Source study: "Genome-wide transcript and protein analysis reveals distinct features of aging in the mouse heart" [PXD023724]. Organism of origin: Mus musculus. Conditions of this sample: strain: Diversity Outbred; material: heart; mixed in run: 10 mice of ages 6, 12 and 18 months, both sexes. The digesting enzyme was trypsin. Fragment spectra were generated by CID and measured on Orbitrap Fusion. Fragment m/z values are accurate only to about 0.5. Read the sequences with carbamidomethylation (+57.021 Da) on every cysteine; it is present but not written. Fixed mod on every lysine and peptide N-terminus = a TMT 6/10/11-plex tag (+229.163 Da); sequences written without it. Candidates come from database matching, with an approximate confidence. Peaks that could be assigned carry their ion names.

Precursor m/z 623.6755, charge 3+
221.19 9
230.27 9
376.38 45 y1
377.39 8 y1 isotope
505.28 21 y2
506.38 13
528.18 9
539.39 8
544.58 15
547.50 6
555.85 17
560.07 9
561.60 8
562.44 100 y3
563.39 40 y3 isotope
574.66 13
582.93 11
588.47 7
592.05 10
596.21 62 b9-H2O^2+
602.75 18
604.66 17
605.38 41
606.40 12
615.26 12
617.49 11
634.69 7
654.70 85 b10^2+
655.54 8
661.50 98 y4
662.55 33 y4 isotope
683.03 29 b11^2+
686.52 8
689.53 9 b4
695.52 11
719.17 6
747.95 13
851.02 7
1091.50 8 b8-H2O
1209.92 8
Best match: SFPQGFDTVVGEK
Confidence: strong
Mods: only the fixed ones
Elemental formula: C80[13C]8H135N17[15N]2O25
Backbone bonds with an ion: 5 of 12
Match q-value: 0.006